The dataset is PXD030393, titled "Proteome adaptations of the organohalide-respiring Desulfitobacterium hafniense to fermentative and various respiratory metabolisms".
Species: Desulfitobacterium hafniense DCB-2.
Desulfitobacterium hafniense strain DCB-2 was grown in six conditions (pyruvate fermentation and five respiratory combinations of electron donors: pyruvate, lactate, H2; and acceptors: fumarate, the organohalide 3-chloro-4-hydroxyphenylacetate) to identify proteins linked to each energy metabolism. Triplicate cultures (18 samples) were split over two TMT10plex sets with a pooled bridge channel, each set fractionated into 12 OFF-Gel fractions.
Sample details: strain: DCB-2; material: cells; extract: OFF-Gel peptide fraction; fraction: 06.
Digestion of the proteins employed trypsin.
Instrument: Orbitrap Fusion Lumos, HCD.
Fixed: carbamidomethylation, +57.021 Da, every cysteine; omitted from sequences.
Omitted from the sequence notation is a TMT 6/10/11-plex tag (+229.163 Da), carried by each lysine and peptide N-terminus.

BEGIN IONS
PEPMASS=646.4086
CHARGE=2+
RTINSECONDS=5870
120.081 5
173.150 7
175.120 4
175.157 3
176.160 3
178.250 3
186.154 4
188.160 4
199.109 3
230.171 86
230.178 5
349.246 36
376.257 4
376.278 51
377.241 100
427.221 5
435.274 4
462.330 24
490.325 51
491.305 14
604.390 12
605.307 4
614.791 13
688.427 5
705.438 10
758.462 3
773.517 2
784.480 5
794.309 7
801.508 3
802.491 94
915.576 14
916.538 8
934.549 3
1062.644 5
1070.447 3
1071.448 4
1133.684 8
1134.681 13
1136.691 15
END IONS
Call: FIPTLDK
Conf.: very high
Other candidates: -
Modifications: only the fixed ones
Molecular formula: C56[13C]8H104N10[15N]2O15
Theoretical neutral mass: 1290.7953 Da
Matched intensity: 82%
Neutral mass: 1290.803 Da
Order taken from the database: none
Peaks accounted for: 120.081: imm. F, 199.109: PT internal, 230.171: cleaved tag, 349.246: a1, 376.278: y1, 377.241: b1, 427.221: PTLD internal, 462.330: a2, 490.325: b2, 491.305: y2, 604.390: y3, 688.427: b4, 705.438: y4, 773.517: a5, 784.480: y5-18, 801.508: b5, 802.491: y5, 915.576: y6, 916.538: b6